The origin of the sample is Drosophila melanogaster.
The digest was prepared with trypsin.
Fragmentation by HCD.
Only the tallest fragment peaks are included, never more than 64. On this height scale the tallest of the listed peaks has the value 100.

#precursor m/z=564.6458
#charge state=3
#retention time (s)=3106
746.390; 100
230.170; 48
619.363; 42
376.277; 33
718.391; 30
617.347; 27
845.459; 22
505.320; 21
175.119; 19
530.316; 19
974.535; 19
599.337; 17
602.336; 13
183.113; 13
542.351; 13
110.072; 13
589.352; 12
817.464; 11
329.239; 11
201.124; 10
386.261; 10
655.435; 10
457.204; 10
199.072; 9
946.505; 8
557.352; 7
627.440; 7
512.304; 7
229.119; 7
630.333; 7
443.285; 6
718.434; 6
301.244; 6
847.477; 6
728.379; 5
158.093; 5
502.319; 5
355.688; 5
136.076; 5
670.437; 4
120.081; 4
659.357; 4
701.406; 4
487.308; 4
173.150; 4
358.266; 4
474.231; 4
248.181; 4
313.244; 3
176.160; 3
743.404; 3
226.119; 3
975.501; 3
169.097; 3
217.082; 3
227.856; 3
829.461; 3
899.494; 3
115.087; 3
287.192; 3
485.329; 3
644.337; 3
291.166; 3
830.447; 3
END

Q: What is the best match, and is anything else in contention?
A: [TMT6plex]-VGGSSEVEVNEK[TMT6plex] (confidence 0.99)

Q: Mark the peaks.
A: 376.277 y1, 505.320 y2, 619.363 y3, 718.434 y4, 847.477 y5, 329.239 b1, 386.261 b2, 443.285 b3, 530.316 b4, 617.347 b5, 746.390 b6, 845.459 b7, 487.308 y2-18, 602.336 y3-17, 701.406 y4-17, 829.461 y5-18, 830.447 y5-17, 512.304 b4-18, 599.337 b5-18, 728.379 b6-18, 301.244 a1, 358.266 a2, 502.319 a4, 589.352 a5, 718.391 a6, 817.464 a7, 199.072 int. SE-18, 201.124 int. EV-28, 217.082 int. SE, 229.119 int. EV, 230.170 tag ion

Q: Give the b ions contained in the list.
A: b1, b2, b3, b4, b5, b6 and b7.

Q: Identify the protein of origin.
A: Heat shock protein 60A (Hsp60A, O02649), residues 402 to 413.